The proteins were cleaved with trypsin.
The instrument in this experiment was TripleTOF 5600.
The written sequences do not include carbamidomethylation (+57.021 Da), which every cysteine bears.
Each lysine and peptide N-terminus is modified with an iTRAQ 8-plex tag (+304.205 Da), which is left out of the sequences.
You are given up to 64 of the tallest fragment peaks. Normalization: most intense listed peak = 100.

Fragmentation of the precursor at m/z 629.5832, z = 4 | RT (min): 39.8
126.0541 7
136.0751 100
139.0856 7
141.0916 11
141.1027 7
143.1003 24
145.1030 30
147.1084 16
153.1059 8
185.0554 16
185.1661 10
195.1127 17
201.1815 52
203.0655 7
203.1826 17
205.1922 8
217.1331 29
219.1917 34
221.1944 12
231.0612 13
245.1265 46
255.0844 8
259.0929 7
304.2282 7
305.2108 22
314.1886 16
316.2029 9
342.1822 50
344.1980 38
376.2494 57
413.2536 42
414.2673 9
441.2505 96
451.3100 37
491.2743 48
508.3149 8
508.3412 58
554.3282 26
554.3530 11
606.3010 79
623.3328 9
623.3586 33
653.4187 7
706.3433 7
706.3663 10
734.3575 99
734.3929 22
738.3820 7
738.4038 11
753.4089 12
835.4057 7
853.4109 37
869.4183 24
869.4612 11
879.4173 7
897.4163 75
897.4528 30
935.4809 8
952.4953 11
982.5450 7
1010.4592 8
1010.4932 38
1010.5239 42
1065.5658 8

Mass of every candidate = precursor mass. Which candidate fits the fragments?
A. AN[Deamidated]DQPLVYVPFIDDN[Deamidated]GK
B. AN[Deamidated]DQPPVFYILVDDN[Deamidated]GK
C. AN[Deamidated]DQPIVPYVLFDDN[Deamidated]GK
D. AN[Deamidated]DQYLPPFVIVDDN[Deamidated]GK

Candidate D.

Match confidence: confident, 99%
What each peak is:
m/z 136.0751: imm. Y
m/z 195.1127: int(PP)
m/z 203.0655: int(N[Deamidated]D-CO)
m/z 217.1331: int(PF-CO)
m/z 231.0612: int(N[Deamidated]D)
m/z 245.1265: int(PF)
m/z 305.2108: cleaved tag
m/z 342.1822: int(PPF)
m/z 344.1980: int(PFV)
m/z 376.2494: b1
m/z 441.2505: int(PPFV)
m/z 451.3100: y1
m/z 491.2743: b2
m/z 508.3412: y2
m/z 554.3282: int(PPFVI)
m/z 606.3010: b3
m/z 623.3586: y3
m/z 706.3663: a4
m/z 734.3575: b4
m/z 738.4038: y4
m/z 753.4089: y11++
m/z 835.4057: y5-H2O
m/z 853.4109: y5
m/z 879.4173: b5-H2O
m/z 897.4163: b5
m/z 935.4809: y6-NH3
m/z 952.4953: y6
m/z 1010.5239: b6
m/z 1065.5658: y7